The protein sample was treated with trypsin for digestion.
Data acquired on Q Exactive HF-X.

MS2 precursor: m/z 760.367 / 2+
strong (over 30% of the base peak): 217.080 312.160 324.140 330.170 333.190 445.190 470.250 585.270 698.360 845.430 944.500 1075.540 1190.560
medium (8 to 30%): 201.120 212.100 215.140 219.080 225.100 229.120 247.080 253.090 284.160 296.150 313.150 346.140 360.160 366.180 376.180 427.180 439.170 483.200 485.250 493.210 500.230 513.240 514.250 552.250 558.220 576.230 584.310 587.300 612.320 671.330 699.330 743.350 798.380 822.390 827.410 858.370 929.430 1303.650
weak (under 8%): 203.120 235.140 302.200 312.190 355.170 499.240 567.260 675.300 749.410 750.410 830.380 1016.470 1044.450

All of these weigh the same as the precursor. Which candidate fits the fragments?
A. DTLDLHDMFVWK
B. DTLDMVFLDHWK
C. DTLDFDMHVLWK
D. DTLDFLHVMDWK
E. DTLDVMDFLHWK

It is B, DTLDMVFLDHWK. b and y ions with a match: 7 for A, 14 for B, 7 for C, 7 for D and 10 for E.

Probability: 99%
Peak identities: 215.140: int. TL; 217.080: b(2); 229.120: int. LD; 253.090: int. DH; 312.160: b(3)-H2O; 330.170: b(3); 333.190: y(2); 346.140: int. DMV; 360.160: int. LDM; 427.180: b(4)-H2O; 439.170: int. DHW; 445.190: b(4); 470.250: y(3); 493.210: int. DMVF; 558.220: b(5)-H2O; 567.260: y(4)-H2O; 576.230: b(5); 585.270: y(4); 675.300: b(6); 698.360: y(5); 827.410: y(6)-H2O; 845.430: y(6); 944.500: y(7); 1075.540: y(8); 1190.560: y(9); 1303.650: y(10)